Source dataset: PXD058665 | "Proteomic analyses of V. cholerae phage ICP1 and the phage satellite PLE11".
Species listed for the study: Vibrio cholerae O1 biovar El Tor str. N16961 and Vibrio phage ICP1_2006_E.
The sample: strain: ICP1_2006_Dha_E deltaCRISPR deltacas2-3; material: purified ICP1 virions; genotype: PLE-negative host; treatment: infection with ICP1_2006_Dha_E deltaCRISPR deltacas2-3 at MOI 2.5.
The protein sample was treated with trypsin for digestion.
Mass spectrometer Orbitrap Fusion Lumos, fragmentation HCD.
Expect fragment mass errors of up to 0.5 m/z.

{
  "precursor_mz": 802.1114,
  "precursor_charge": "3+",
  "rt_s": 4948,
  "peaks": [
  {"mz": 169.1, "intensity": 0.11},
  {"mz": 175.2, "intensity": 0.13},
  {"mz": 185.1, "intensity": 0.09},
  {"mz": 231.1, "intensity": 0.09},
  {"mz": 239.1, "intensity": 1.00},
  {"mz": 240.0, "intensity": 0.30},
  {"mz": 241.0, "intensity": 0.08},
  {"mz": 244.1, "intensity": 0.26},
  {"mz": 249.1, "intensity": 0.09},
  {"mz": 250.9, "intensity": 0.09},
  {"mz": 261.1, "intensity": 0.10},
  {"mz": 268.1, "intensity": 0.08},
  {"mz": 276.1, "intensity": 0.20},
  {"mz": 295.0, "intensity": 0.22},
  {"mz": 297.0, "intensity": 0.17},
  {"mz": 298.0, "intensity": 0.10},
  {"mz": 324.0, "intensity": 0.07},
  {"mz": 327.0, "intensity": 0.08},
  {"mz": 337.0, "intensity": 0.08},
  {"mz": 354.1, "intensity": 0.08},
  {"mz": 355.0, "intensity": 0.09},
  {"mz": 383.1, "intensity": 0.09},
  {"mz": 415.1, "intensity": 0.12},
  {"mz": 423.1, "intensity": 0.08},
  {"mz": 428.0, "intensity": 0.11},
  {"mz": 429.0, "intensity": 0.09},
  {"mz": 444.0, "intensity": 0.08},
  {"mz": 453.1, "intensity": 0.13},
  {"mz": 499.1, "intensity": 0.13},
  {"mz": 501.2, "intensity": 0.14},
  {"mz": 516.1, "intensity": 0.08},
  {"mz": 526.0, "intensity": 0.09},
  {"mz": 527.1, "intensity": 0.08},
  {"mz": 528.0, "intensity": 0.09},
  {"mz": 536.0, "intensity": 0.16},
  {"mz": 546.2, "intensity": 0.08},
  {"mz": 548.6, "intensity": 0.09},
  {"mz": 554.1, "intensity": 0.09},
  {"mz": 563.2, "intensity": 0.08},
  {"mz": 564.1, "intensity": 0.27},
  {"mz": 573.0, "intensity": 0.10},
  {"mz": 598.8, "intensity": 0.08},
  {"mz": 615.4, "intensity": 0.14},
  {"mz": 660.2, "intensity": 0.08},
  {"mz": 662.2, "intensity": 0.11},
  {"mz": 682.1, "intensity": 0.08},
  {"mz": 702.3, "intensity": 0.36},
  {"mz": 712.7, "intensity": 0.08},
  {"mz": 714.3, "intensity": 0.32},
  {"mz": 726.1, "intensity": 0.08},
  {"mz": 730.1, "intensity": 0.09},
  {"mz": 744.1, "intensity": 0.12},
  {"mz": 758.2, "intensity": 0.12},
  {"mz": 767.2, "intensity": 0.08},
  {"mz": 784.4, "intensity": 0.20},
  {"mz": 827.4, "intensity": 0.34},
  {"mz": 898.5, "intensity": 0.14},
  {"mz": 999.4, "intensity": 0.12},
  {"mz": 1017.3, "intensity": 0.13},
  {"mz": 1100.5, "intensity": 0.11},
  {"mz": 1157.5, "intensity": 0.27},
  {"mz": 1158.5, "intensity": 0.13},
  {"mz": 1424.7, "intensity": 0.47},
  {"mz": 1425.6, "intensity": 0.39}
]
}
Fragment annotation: [(175.2, "y1 +R"), (501.2, "y4 +VVK"), (714.3, "y6 +VN"), (827.4, "y7 +L"), (898.5, "y8 +A"), (999.4, "y9 +T"), (1100.5, "y10 +T"), (1157.5, "y11 +G"), (1424.7, "y14 +PAV"), (712.7, "y14^2+"), (1017.3, "y19^2+"), (244.1, "b2 +DQ"), (744.1, "b21^3+"), (354.1, "b3-H2O"), (355.0, "b3-NH3"), (615.4, "y5 or b11-H2O^2+"), (1158.5, "y11 M+1"), (1425.6, "y14 M+1")]
Top candidate: DQQFGEFKPAVGTTALVNVVKR, 0.99
Molecular formula: C108H174N30O32; Intensity explained: 36%; From protein: Uncharacterized protein ORF123 (ORF123, F1D1E6); Precursor neutral mass: 2403.312 Da; Cleavage: one end was not made by the enzyme; Stretches of unproven order: D1-Q2, F4-K8, P9-V11, V17-N18, V19-K21